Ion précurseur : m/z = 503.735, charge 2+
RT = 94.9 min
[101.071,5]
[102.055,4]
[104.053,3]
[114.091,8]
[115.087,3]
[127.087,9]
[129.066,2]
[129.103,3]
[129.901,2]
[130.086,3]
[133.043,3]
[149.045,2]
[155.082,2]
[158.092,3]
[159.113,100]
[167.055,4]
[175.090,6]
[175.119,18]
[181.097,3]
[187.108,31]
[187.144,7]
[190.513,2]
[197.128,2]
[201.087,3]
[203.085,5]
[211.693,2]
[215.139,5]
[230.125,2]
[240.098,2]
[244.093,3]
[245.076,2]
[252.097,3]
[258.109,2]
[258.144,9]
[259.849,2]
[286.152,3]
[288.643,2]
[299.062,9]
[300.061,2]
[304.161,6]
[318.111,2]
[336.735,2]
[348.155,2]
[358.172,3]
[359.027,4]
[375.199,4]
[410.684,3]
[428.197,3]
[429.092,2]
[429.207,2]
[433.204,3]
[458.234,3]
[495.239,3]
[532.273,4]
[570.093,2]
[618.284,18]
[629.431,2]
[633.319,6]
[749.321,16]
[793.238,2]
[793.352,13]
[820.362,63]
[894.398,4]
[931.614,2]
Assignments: y1 +R at 175.119; y2 +E at 304.161; y3 +A at 375.199; y5 +DQ at 618.284; y6 +M at 749.321; y7 +A at 820.362; y7^2 at 410.684; b2 +SV at 187.108; b3 +A at 258.144; y1-NH3 at 158.092; y2-H2O at 286.152; y3-NH3 at 358.172; a2 at 159.113; int. AM-CO at 175.090; int. AE at 201.087; int. AM at 203.085; int. DQ at 244.093; int. AMD at 318.111; imm. Q at 101.071; imm. E at 102.055; imm. M at 104.053
Best match: SVAMDQAER
Reliability: 99%
Other possibilities: none found
Theoretical neutral mass: 1005.4549 Da
Intensity explained: 67%
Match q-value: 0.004
Stretches of unproven order: S1-V2, D5-Q6

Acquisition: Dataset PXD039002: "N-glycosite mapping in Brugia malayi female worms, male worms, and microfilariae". The sample originates from Brugia malayi. Sample details: material: whole worms; time: adult male; treatment: PNGase F deglycosylation in 18O water; extract: total tryptic peptides (no enrichment). Proteolytic enzyme: trypsin. Tandem mass spectra were obtained on Q Exactive.